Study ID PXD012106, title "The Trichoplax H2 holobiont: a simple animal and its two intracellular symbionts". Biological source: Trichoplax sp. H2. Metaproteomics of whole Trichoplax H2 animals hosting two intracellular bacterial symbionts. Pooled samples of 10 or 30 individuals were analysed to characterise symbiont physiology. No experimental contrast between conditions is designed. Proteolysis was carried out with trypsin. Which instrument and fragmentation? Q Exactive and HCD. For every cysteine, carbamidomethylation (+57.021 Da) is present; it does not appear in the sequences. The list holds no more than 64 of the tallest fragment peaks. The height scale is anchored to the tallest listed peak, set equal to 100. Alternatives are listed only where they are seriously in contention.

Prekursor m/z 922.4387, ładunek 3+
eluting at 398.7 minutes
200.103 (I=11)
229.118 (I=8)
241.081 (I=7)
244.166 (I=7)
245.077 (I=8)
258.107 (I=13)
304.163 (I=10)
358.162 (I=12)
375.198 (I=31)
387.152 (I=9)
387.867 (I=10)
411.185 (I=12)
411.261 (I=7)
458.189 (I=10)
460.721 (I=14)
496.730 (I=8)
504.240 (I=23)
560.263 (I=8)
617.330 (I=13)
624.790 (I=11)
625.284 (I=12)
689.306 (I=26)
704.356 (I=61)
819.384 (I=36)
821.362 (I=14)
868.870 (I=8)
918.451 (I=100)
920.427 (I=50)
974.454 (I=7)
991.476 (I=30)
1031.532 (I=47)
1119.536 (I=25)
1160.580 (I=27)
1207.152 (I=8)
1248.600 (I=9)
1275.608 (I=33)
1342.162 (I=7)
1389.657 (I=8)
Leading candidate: AGAHGQNANVAQEELDEIVDSIEAER
Probability: 0.99
Modifications: none
Molecular formula: C113H181N35O46
Theoretical neutral mass: 2764.2900 Da
Precursor mass error: +1.5 ppm
Intensity explained: 88%
Protein: Major facilitator superfamily (MFS) profile domain-containing protein (TRIADDRAFT_64243, B3S799)
Position in protein: 242-267
Observed mass: 2764.294 Da
Peak identities:
200.103 (I=11) [b3]
229.118 (I=8) [int(LD)]
241.081 (I=7) [?]
244.166 (I=7) [?]
245.077 (I=8) [int(DE)]
258.107 (I=13) [int(QE)]
304.163 (I=10) [y2]
358.162 (I=12) [int(ELD)]
375.198 (I=31) [y3]
387.152 (I=9) [int(QEE)]
387.867 (I=10) [?]
411.185 (I=12) [b9(2+)]
411.261 (I=7) [?]
458.189 (I=10) [int(AQEE)]
460.721 (I=14) [b10(2+)]
496.730 (I=8) [?]
504.240 (I=23) [y4]
560.263 (I=8) [b12(2+)]
617.330 (I=13) [y5]
624.790 (I=11) [b13(2+)]
625.284 (I=12) [?]
689.306 (I=26) [b14(2+)]
704.356 (I=61) [y6]
819.384 (I=36) [y7]
821.362 (I=14) [b9]
868.870 (I=8) [?]
918.451 (I=100) [y8]
920.427 (I=50) [b10]
974.454 (I=7) [b11-NH3]
991.476 (I=30) [b11]
1031.532 (I=47) [y9]
1119.536 (I=25) [b12]
1160.580 (I=27) [y10]
1207.152 (I=8) [?]
1248.600 (I=9) [?]
1275.608 (I=33) [y11]
1342.162 (I=7) [?]
1389.657 (I=8) [?]